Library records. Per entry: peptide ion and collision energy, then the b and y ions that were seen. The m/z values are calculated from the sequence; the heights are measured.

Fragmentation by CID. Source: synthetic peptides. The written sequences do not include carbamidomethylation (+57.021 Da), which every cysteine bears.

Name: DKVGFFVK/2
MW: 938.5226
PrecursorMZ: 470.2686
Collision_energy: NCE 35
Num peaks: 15
147.113 5 y1
200.613 1 b4^2
244.129 23 b2
246.181 4 y2
343.198 24 b3
393.250 5 y3
397.216 2 b7^2
400.219 3 b4
412.755 63 y7^2
540.318 5 y4
547.287 3 b5
597.340 76 y5
694.356 4 b6
696.408 100 y6
793.424 12 b7

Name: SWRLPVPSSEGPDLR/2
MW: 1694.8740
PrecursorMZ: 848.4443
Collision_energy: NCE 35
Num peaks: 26
274.119 2 b2
288.203 38 y2
430.220 7 b3
500.283 1 y4
543.304 4 b4
557.304 18 y5
577.296 2 y11^2
633.838 1 y12^2
686.347 1 y6
704.846 3 b13^2
711.889 6 y13^2
739.425 12 b6
761.388 2 b14^2
773.379 3 y7
804.928 9 y14^2
836.478 2 b7
923.510 2 b8
957.464 12 y9
1010.542 2 b9
1056.532 1 y10
1139.584 27 b10
1153.585 17 y11
1196.606 3 b11
1266.669 11 y12
1408.686 100 b13
1521.770 4 b14

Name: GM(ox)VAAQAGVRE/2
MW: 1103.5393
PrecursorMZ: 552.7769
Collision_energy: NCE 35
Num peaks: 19
205.064 15 b2
304.133 77 b3
330.177 1 y6^2
375.170 20 b4
403.230 8 y3
446.207 19 b5
450.749 8 y9^2
460.251 43 y4
479.250 67 b10^2
524.266 4 y10^2
531.289 40 y5
574.265 14 b6
645.302 27 b7
659.347 32 y6
702.324 8 b8
730.384 48 y7
801.421 100 y8
900.490 33 y9
957.493 6 b10

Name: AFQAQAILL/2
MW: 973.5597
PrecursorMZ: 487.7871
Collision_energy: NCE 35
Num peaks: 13
219.113 3 b2
245.186 73 y2
347.171 10 b3
358.270 18 y3
418.208 11 b4
429.307 65 y4
546.267 82 b5
557.366 8 y5
617.304 24 b6
628.403 8 y6
730.388 100 b7
756.461 2 y7
843.472 65 b8